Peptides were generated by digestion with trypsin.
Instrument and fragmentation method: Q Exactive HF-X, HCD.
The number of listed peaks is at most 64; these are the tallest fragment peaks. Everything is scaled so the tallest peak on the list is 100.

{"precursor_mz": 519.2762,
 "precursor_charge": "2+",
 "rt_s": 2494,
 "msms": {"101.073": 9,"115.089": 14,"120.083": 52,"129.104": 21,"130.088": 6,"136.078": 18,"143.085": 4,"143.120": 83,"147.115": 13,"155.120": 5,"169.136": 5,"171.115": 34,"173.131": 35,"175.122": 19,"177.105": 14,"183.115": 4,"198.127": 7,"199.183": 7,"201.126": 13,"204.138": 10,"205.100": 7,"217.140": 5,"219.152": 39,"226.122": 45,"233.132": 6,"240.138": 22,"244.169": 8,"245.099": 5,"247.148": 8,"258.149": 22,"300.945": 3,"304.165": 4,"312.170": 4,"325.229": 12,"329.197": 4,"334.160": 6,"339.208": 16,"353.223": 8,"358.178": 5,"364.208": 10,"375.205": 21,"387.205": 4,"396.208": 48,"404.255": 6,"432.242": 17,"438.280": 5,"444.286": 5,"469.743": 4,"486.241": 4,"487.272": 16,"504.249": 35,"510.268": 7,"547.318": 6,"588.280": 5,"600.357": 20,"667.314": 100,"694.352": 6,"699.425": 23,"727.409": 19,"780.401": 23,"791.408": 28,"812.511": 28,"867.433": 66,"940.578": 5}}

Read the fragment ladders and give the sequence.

Since the precursor at m/z 519.2762 has charge 2+, its neutral mass is 1036.538 Da.

y ions, from the C-terminus, starting at water plus a proton (19.018):
y1 175.122: +156.104 = R
y2 304.165: +129.043 = E
y3 375.205: +71.040 = A
y4 504.249: +129.044 = E
y5 667.314: +163.065 = Y
y6 780.401: +113.087 = L/I
y7 867.433: +87.032 = S
Delta (MH+ - last y): 170.11 = possibly A + V, or G + L/I (order not shown)

b series read N-terminus first; origin at a proton (1.007):
b2 171.115: +170.108 = possibly A + V, or G + L/I (order not shown)
b3 258.149: +87.034 = S

Result: [170.108]SLYEAER, incomplete where a mass is shown. I and L are not distinguished.

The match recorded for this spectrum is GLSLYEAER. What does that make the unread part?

GL accounts for the 170.108 gap (calc. 170.106).
Whole peptide: calculated 1036.519 Da, measured 1036.538.

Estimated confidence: 99%
Peak labels:
- y5, 667.314
- a2, 143.120
- y7, 867.433
- int LS-CO, 173.131
- y4, 504.249
- b2, 171.115
- y6, 780.401
- b3, 258.149
- b3-H2O, 240.138
- y3, 375.205
- y1, 175.122
- imm(Y), 136.078
- int LS, 201.126
- b4-H2O, 353.223
- p-H2O^2+, 510.268
- y5^2+, 334.160
- y3-NH3, 358.178
- y2, 304.165
- y4-H2O, 486.241
- int LS-H2O, 183.115